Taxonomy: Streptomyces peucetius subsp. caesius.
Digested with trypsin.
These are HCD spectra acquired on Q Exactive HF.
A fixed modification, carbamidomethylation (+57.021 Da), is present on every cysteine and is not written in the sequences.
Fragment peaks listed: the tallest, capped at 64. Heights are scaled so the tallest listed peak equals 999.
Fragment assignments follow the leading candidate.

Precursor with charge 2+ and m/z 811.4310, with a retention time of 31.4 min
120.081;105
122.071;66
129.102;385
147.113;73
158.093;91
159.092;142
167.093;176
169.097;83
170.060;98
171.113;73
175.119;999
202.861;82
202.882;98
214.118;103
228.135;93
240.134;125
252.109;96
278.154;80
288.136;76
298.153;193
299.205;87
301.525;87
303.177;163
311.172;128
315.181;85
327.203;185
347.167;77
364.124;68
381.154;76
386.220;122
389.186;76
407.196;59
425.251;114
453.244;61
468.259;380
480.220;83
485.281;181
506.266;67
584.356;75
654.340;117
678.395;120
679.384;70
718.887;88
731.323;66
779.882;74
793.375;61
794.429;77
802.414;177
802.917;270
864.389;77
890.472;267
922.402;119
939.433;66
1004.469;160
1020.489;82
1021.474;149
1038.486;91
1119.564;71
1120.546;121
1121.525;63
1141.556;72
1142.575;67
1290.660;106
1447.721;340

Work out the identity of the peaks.
y1+ 175.119
y3+ 347.167
y8+ 939.433
y9+ 1038.486
y12++ 654.340
b2+ 315.181
b3+ 386.220
b4+ 485.281
b5+ 584.356
b10+ 1119.564
b13+ 1447.721
y1-NH3+ 158.093
y7-H2O+ 864.389
y8-NH3+ 922.402
y9-H2O+ 1020.489
y9-NH3+ 1021.474
y10-NH3+ 1120.546
y12-NH3+ 1290.660
b2-NH3+ 298.153
b4-NH3+ 468.259
precursor-H2O++ 802.414
precursor-NH3++ 802.917
int AV 171.113
int KAV 299.205
immonium W 159.092

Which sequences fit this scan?
WKAVVVGSYERGDR
Certainty: 99%

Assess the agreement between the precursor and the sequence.
Against the calculated m/z of 811.4259, the error is +6.3 ppm.